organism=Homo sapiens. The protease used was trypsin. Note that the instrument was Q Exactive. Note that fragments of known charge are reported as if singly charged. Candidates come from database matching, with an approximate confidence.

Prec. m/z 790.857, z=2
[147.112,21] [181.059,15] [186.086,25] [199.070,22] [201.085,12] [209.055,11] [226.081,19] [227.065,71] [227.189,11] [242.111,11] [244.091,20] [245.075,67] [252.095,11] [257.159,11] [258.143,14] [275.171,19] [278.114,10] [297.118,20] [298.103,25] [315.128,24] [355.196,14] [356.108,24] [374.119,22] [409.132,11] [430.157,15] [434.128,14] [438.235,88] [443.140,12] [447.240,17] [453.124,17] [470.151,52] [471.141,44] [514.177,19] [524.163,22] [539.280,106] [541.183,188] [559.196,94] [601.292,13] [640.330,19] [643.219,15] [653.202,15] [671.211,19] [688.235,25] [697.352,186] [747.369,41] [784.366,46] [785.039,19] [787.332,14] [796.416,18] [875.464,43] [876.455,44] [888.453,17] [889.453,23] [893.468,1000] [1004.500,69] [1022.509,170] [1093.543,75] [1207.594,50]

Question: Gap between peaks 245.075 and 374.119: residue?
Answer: It works out to 129.044, which fits glutamate (E) (residue mass 129.043).

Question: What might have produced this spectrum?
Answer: EDENAEPVGTTYQK - 0.99

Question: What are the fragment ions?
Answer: 893.468 -> y8, 541.183 -> b5-18, 697.352 -> y6, 1022.509 -> y9, 539.280 -> y4, 559.196 -> b5, 438.235 -> y3, 1093.543 -> y10, 227.065 -> b2-18, 1004.500 -> y9-18, 245.075 -> b2, 470.151 -> b4-18, 1207.594 -> y11, 876.455 -> y8-17, 471.141 -> b4-17, 875.464 -> y8-18, 688.235 -> b6, 186.086 -> int NA, 356.108 -> b3-18, 315.128 -> int ENA, 374.119 -> b3, 147.112 -> y1, 297.118 -> int ENA-18, 244.091 -> int EN, 275.171 -> y2, 226.081 -> int EN-18, 671.211 -> b6-17, 640.330 -> y5, 796.416 -> y7, 447.240 -> y8(2+), 430.157 -> int DENA, 258.143 -> y2-17, 355.196 -> int PVGT, 201.085 -> int AE, 257.159 -> y2-18